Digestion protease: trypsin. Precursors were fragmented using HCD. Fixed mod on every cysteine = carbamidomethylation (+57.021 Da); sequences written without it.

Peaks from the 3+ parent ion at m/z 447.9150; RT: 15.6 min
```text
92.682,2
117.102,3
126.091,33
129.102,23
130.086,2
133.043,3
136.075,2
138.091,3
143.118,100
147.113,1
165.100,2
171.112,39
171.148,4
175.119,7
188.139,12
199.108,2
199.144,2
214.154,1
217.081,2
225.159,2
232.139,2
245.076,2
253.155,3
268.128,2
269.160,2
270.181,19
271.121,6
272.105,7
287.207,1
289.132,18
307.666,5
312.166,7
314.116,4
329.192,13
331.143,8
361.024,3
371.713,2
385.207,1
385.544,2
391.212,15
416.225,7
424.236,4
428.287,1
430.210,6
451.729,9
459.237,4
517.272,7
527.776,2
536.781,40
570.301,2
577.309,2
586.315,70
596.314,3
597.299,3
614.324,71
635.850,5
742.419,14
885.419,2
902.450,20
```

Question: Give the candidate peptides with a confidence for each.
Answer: AVVK(ac)CKPTSPGR (99%)

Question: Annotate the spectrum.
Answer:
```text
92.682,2 [n/a]
117.102,3 [n/a]
126.091,33 [imm K(ac)-NH3]
129.102,23 [n/a]
130.086,2 [n/a]
133.043,3 [imm C(cam)]
136.075,2 [n/a]
138.091,3 [n/a]
143.118,100 [a2+]
147.113,1 [n/a]
165.100,2 [y3++]
171.112,39 [b2+]
171.148,4 [internal VV-CO]
175.119,7 [y1+]
188.139,12 [n/a]
199.108,2 [internal PT]
199.144,2 [internal VV]
214.154,1 [n/a]
217.081,2 [n/a]
225.159,2 [n/a]
232.139,2 [y2+]
245.076,2 [n/a]
253.155,3 [n/a]
268.128,2 [n/a]
269.160,2 [n/a]
270.181,19 [b3+]
271.121,6 [n/a]
272.105,7 [n/a]
287.207,1 [n/a]
289.132,18 [internal CK]
307.666,5 [y6++]
312.166,7 [y3-NH3+]
314.116,4 [n/a]
329.192,13 [y3+]
331.143,8 [internal K(ac)C]
361.024,3 [n/a]
371.713,2 [y7++]
385.207,1 [n/a]
385.544,2 [n/a]
391.212,15 [y10+++]
416.225,7 [y4+]
424.236,4 [y11+++]
428.287,1 [n/a]
430.210,6 [internal VK(ac)C]
451.729,9 [y8++]
459.237,4 [internal K(ac)CK]
517.272,7 [y5+]
527.776,2 [y9-H2O++]
536.781,40 [y9++]
570.301,2 [n/a]
577.309,2 [y10-H2O++]
586.315,70 [y10++]
596.314,3 [y6-H2O+]
597.299,3 [y6-NH3+]
614.324,71 [y6+]
635.850,5 [y11++]
742.419,14 [y7+]
885.419,2 [y8-NH3+]
902.450,20 [y8+]
```